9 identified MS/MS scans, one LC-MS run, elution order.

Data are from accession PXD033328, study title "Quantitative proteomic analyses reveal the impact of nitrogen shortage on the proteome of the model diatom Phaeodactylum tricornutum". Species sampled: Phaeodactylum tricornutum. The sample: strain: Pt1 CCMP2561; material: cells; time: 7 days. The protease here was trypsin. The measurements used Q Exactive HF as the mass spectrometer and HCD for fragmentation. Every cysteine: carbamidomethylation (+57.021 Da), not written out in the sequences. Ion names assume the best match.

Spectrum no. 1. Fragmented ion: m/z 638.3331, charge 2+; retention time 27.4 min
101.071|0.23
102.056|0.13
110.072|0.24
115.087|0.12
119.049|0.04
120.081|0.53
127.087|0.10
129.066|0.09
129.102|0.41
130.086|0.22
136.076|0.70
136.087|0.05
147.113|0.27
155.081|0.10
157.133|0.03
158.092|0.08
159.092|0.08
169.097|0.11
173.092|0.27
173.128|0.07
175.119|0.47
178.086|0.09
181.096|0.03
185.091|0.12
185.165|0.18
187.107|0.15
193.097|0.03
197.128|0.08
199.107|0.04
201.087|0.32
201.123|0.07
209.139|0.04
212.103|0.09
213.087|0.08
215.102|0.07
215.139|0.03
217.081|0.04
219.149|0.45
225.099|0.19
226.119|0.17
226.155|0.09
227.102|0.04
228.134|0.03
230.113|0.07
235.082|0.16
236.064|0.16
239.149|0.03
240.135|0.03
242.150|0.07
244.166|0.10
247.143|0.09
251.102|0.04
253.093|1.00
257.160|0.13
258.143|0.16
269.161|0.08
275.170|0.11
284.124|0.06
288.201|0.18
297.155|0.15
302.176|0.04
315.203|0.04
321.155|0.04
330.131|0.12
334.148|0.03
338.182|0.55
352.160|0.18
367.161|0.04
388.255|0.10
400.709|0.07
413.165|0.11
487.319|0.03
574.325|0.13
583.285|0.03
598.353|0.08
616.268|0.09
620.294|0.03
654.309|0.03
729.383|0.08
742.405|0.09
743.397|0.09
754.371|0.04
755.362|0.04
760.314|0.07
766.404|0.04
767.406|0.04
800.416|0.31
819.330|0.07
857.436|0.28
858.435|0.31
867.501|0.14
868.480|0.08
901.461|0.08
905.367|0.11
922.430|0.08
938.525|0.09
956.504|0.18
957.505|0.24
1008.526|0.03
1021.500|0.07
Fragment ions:
imm. Q: 101.071
imm. E: 102.056
imm. F: 120.081
y1-H2O: 129.102
y1-NH3: 130.086
y1: 147.113
a2: 219.149
b2: 247.143
y2-H2O: 257.160
y2-NH3: 258.143
y2: 275.170
y3: 388.255
y7++: 400.709
y5: 574.325
y7: 800.416
y8: 901.461
Proposed sequence: FVQTPEGELQK, 0.99
Molecular formula: C57H90N14O19; Cleavages seen: 7 of 10

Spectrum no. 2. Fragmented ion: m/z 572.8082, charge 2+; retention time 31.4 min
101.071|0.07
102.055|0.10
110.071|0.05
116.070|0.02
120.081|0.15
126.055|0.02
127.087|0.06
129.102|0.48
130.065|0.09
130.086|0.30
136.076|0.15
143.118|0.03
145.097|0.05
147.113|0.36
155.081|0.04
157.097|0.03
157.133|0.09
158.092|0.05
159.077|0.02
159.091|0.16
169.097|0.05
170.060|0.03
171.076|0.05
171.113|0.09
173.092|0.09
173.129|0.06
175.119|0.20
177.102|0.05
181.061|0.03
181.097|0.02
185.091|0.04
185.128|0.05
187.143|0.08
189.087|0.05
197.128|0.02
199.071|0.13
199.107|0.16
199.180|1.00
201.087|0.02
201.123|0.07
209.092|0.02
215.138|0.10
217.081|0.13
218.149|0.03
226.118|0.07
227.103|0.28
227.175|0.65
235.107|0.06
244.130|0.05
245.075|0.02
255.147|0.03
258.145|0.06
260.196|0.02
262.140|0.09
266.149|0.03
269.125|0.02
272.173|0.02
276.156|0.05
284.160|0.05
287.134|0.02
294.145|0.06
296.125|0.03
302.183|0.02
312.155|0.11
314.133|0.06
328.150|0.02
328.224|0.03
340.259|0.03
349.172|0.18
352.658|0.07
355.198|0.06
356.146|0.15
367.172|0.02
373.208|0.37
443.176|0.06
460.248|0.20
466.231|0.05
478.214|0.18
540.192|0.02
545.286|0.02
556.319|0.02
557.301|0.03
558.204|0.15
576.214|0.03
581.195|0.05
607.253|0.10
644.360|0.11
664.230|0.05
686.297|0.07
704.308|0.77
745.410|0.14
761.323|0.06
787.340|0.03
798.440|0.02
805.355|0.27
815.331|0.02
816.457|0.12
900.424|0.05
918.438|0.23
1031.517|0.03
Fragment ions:
imm. E: 102.055
y1-H2O: 129.102
y1-NH3: 130.086
y1: 147.113
int TP-CO: 171.113
int TP-H2O: 181.097
int LT-CO: 187.143
int ES-CO: 189.087
int LT-H2O: 197.128
int ES-H2O: 199.071
int TP: 199.107
a2: 199.180
int PE-H2O: 209.092
int LT: 215.138
int ES: 217.081
int PE: 227.103
b2: 227.175
y2-H2O: 244.130
y2: 262.140
int TPE: 328.150
int LLT: 328.224
b3: 340.259
y3: 349.172
y6++: 352.658
int PEE: 356.146
int PEES: 443.176
y4: 478.214
int PEESD: 558.204
y5: 607.253
y6-H2O: 686.297
y6: 704.308
y7-H2O: 787.340
y7: 805.355
y8-H2O: 900.424
y8: 918.438
y9: 1031.517
Proposed sequence: ILLTPEESDK, 0.99
Molecular formula: C50H85N11O19; Cleavages seen: 9 of 9

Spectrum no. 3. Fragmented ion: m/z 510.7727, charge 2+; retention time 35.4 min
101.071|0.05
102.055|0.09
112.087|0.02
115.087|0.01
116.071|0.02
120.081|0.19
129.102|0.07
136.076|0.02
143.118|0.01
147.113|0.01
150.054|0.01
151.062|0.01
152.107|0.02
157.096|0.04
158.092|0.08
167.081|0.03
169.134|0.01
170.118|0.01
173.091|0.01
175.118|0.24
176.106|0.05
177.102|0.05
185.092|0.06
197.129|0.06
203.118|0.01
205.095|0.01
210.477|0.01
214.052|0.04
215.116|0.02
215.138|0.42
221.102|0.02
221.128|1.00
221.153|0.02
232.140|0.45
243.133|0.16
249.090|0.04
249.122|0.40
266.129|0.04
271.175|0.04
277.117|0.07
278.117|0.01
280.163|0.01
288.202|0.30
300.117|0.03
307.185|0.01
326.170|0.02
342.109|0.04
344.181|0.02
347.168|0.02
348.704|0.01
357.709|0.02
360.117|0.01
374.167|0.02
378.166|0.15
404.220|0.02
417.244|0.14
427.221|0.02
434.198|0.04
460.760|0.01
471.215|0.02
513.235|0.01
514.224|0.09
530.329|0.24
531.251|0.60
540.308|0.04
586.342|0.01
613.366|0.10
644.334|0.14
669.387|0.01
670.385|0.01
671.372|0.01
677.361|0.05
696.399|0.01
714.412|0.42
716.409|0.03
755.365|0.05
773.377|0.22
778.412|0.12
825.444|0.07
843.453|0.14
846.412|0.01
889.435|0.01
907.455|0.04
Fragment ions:
imm. E: 102.055
imm. R-NH3: 112.087
y1-NH3: 158.092
y1: 175.118
a2: 215.138
b2: 243.133
y2-NH3: 271.175
y2: 288.202
b3-H2O: 326.170
b3: 344.181
y3: 417.244
b4-CH4SO: 427.221
y4: 530.329
y5-CH4SO: 613.366
y5: 677.361
y6-CH4SO: 714.412
y6: 778.412
y7-CH4SO: 843.453
y7-H2O: 889.435
y7: 907.455
Proposed sequence: LETM[Oxidation]IEIR, 0.99
Molecular formula: C43H77N11O15S; Cleavages seen: 7 of 7

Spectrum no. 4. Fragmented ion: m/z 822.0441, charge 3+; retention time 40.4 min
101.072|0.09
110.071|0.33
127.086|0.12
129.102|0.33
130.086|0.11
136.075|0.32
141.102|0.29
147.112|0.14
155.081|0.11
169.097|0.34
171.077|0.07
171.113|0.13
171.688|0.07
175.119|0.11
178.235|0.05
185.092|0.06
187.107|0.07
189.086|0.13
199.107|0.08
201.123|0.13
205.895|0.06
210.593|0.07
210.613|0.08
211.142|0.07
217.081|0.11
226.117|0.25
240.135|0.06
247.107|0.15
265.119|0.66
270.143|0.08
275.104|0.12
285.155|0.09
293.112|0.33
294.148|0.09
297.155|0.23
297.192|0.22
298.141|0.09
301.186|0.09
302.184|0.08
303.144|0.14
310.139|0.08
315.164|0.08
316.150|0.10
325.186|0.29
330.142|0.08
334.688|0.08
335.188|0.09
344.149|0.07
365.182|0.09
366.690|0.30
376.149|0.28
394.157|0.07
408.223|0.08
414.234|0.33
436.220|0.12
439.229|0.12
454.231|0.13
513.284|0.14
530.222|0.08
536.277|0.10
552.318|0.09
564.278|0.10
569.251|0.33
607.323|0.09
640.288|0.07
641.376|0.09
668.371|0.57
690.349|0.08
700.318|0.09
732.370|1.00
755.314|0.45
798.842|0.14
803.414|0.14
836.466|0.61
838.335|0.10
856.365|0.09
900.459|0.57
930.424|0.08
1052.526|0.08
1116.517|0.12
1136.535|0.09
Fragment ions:
imm. Q: 101.072
y1-H2O: 129.102
y1-NH3: 130.086
imm. Y: 136.075
y1: 147.112
int PGA: 226.117
int APA: 240.135
a2: 265.119
int TPA: 270.143
b2-H2O: 275.104
b2: 293.112
y2: 294.148
int PAQ: 297.155
int DTV-H2O: 298.141
y3-CH4SO: 301.186
int DTV: 316.150
int PGAV: 325.186
y7-CH4SO++: 334.688
y3: 365.182
y7++: 366.690
b3-H2O: 376.149
b3: 394.157
y4: 436.220
int PAQAA: 439.229
int PGAVE: 454.231
b5-H2O: 530.222
int PAPAQA: 536.277
y5: 564.278
int PGAVED: 569.251
y7-CH4SO: 668.371
b7-H2O: 700.318
y7: 732.370
y8: 803.414
y9: 900.459
y11-CH4SO: 1052.526
y11: 1116.517
Proposed sequence: EYTPGAVEDADTVDTPAPAQAAM[Oxidation]K, 0.90
Molecular formula: C104H162N26O41S; Cleavages seen: 11 of 23

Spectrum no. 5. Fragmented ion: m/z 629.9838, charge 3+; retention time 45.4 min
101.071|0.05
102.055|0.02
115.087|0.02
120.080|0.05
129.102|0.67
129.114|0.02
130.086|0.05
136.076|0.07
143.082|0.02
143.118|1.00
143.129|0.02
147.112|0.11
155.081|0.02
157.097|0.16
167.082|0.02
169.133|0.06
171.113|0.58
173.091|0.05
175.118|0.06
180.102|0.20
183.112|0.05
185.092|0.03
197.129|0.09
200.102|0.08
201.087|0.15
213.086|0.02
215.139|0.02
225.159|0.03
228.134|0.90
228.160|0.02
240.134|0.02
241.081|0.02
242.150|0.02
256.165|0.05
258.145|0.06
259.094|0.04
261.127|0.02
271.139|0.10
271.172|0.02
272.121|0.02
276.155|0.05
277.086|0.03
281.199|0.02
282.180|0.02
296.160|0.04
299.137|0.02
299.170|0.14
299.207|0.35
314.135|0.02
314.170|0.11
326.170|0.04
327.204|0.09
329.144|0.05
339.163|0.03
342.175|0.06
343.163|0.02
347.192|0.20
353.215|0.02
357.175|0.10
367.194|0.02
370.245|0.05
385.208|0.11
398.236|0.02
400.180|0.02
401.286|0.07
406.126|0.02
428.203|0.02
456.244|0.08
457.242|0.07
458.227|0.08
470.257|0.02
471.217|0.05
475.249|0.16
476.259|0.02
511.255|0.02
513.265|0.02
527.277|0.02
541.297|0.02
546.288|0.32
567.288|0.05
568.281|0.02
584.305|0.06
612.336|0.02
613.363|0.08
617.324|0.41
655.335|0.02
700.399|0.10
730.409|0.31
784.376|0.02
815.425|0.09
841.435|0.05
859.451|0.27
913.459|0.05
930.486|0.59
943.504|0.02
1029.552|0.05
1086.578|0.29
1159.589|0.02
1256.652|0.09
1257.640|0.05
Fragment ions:
imm. E: 102.055
imm. R: 129.114
y1: 175.118
b2-CH4SO: 197.129
b2: 261.127
y2-NH3: 271.172
b3-CH4SO: 326.170
y3: 401.286
y5: 613.363
y6: 700.399
y7: 815.425
y10: 1159.589
y11: 1256.652
Proposed sequence: LM[Oxidation]EELPSEKDSPDIIR, 0.90
Molecular formula: C80H134N20O30S; Cleavages seen: 8 of 15
Another precursor seems to contribute: AVGVAEIAAQAEK, 2+, precursor 628.85. Ions: y1 147.112, b2 171.113, b3 228.134, y2 276.155, b4 327.204, y3 347.192, b5 398.236, y4 475.249, b6 527.277, y5 546.288, y6 617.324, y7 730.409, y8 859.451, y9 930.486, y10 1029.552, y11 1086.578

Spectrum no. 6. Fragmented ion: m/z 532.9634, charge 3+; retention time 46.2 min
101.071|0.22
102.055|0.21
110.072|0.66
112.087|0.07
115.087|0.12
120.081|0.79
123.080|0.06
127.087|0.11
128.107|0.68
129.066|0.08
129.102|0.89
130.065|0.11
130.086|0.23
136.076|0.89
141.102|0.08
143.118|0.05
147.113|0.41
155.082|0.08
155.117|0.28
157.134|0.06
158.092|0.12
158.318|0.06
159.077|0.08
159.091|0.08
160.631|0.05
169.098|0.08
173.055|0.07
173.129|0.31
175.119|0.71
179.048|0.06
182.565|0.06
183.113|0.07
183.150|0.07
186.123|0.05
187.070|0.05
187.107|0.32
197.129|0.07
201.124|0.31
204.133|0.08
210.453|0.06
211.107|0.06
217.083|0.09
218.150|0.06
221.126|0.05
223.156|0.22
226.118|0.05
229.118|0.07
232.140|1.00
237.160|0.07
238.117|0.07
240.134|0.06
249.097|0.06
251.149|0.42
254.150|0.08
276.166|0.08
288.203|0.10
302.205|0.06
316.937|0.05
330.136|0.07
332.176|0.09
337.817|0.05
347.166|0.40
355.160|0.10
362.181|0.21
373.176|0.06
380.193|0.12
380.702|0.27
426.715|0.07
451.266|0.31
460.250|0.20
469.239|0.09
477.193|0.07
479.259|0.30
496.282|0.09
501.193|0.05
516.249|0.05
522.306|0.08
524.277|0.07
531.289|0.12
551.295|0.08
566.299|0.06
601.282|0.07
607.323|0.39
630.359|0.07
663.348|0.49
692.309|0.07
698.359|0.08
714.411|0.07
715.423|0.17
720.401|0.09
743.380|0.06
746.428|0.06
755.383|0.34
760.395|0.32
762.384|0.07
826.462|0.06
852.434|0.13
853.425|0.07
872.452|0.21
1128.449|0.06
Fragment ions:
imm. Q: 101.071
imm. E: 102.055
imm. R-NH3: 112.087
imm. Y: 136.076
y1-NH3: 158.092
y1: 175.119
y5++: 332.176
y6++: 380.702
y3: 451.266
y4: 566.299
b12++: 630.359
y5: 663.348
y6-NH3: 743.380
y6: 760.395
Proposed sequence: LKQPAGELPPDLYR, 0.90
Molecular formula: C73H117N19O21; Cleavages seen: 6 of 13

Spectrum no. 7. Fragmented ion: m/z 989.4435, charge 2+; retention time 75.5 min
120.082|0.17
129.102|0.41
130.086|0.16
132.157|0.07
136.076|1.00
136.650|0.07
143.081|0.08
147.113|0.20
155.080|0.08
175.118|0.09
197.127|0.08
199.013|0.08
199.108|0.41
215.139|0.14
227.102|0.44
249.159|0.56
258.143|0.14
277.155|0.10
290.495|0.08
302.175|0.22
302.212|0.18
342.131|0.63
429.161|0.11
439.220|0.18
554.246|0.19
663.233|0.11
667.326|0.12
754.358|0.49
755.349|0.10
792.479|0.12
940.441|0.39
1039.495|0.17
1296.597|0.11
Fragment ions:
y1-H2O: 129.102
y1-NH3: 130.086
imm. Y: 136.076
y1: 147.113
int PE-CO: 199.108
int PE: 227.102
a2: 249.159
y2-H2O: 258.143
b2: 277.155
int PED: 342.131
int PEDS: 429.161
y3: 439.220
y4: 554.246
int PEDSSM[Oxidation]: 663.233
y5: 667.326
y6: 754.358
y7: 940.441
y8: 1039.495
Proposed sequence: YLPEDSSM[Oxidation]VWSLDYEK, 0.99
Molecular formula: C89H128N18O31S; Cleavages seen: 8 of 15

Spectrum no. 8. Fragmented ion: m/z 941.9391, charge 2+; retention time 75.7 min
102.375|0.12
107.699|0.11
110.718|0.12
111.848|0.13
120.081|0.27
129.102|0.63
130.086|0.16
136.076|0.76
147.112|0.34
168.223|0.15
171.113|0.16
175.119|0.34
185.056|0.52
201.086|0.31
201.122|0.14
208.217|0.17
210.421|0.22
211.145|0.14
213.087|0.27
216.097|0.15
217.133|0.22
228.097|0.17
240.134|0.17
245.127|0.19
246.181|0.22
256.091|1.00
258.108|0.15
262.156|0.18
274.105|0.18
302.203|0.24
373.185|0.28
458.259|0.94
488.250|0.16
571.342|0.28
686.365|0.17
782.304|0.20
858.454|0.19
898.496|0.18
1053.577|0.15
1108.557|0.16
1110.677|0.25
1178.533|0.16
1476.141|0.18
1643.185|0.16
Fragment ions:
imm. F: 120.081
y1-H2O: 129.102
y1-NH3: 130.086
imm. Y: 136.076
y1: 147.112
b2-H2O: 185.056
int AE: 201.086
int LP: 211.145
int PD: 213.087
int QS: 216.097
int PF-CO: 217.133
int PF: 245.127
y2: 246.181
b3-H2O: 256.091
b3: 274.105
int PFQ: 373.185
y4: 458.259
y5: 571.342
y6: 686.365
y8: 858.454
y10: 1108.557
Proposed sequence: DSAEPFQSYATDLPDVK, 0.99
Molecular formula: C83H123N19O31; Cleavages seen: 8 of 16

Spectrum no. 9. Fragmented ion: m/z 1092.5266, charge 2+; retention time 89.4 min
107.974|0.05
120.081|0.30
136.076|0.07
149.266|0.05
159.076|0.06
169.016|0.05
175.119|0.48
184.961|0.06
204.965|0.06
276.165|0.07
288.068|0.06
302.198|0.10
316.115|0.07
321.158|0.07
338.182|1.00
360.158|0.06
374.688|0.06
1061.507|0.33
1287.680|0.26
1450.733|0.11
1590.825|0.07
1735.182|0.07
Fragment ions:
imm. Y: 136.076
a2: 159.076
y1: 175.119
y2: 276.165
b3: 316.115
y9: 1061.507
y11: 1287.680
y12: 1450.733
Proposed sequence: EGEITGM[Oxidation]YLIDEEGILETR, 0.90
Molecular formula: C93H150N22O36S; Cleavages seen: 6 of 18